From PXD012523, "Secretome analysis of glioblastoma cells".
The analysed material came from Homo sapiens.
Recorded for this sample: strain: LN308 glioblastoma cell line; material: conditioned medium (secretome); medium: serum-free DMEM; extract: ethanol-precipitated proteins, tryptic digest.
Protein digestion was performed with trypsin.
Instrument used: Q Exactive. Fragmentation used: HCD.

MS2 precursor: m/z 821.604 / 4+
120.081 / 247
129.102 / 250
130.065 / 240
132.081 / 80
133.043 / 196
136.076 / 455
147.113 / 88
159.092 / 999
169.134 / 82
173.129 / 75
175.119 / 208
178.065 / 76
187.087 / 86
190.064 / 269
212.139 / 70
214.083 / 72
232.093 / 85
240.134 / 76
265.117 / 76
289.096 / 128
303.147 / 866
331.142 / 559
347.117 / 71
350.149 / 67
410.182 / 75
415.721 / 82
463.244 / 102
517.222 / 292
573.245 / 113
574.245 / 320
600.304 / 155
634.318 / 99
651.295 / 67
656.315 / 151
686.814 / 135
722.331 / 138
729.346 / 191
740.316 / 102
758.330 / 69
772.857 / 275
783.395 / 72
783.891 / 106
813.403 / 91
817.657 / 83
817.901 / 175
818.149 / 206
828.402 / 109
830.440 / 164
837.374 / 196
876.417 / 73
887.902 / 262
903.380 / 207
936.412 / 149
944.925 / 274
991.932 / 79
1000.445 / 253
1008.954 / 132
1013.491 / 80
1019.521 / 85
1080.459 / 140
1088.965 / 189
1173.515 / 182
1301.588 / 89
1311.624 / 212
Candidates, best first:
  [+57.0215]-C[+57.0215]IWGPSYWC[+57.0215]QNTETAAQC[+57.0215]NAVEHC[+57.0215]KR - 75%
  something unlisted - 25%
Observed mass: 3282.387 Da
Peak labels:
159.092  Imm-W
303.147  a2
331.142  b2
136.076  Imm-Y
574.245  b4
517.222  b3
772.857  y13^2+
944.925  y16^2+
190.064  a1
887.902  y15^2+
1000.445  y17-NH3^2+
175.119  y1
903.380  b7-H2O
133.043  Imm-C(cam)
837.374  y14^2+
729.346  y5
1088.965  y18^2+
1173.515  y9
600.304  y4
936.412  y16-NH3^2+
1080.459  y18-NH3^2+
722.331  y12^2+
686.814  y11^2+
1008.954  y17^2+
289.096  int(C[+57.0215]Q)
463.244  y3
740.316  b6-H2O
1301.588  y10
1013.491  y8
347.117  int(WC[+57.0215])
758.330  b6
350.149  int(YW)
651.295  y10^2+